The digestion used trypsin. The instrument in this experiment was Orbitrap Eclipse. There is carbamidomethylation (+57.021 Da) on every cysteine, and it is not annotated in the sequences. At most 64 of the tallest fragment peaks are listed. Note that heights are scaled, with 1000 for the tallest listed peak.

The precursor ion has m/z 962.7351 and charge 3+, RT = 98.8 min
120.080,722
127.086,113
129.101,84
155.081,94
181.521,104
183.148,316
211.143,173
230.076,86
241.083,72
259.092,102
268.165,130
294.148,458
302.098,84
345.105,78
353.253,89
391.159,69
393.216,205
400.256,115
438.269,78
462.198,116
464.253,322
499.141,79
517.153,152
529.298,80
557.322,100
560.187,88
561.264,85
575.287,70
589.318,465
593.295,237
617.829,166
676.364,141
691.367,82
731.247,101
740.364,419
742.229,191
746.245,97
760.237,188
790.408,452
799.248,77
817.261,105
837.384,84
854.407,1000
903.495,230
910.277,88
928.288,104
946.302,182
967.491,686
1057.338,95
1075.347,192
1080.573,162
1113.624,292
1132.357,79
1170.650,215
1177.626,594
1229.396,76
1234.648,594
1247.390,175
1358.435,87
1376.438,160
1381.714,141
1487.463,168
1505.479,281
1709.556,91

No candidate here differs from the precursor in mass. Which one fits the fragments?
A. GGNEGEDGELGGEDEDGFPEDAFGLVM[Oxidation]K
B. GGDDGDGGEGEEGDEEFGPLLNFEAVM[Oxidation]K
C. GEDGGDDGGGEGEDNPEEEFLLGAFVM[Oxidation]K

B = GGDDGDGGEGEEGDEEFGPLLNFEAVM[Oxidation]K. How many b and y ions does each candidate match? 2 for A, 26 for B and 8 for C.

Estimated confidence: secure, 99%
What each peak is: 120.080: immonium F | 127.086: GP-CO internal | 129.101: y1-H2O+ | 155.081: GP internal | 183.148: PL-CO internal | 211.143: PL internal | 230.076: b3+ | 241.083: EE-H2O internal | 259.092: EE internal | 268.165: GPL internal | 294.148: y2+ | 302.098: EGD internal | 345.105: b4+ | 391.159: NFE internal | 393.216: y3+ | 400.256: y4-CH4SO+ | 438.269: PLLN internal | 462.198: NFEA internal | 464.253: y4+ | 499.141: b6-H2O+ | 517.153: b6+ | 529.298: y5-CH4SO+ | 557.322: y10-CH4SO++ | 575.287: y5-H2O+ | 589.318: y10++ | 593.295: y5+ | 617.829: y11++ | 676.364: y6-CH4SO+ | 691.367: y12++ | 740.364: y6+ | 742.229: b9-H2O+ | 760.237: b9+ | 790.408: y7-CH4SO+ | 799.248: b10-H2O+ | 817.261: b10+ | 837.384: y7-NH3+ | 854.407: y7+ | 903.495: y8-CH4SO+ | 928.288: b11-H2O+ | 946.302: b11+ | 967.491: y8+ | 1057.338: b12-H2O+ | 1075.347: b12+ | 1080.573: y9+ | 1113.624: y10-CH4SO+ | 1132.357: b13+ | 1170.650: y11-CH4SO+ | 1177.626: y10+ | 1234.648: y11+ | 1247.390: b14+ | 1358.435: b15-H2O+ | 1376.438: b15+ | 1381.714: y12+ | 1487.463: b16-H2O+ | 1505.479: b16+ | 1709.556: b18+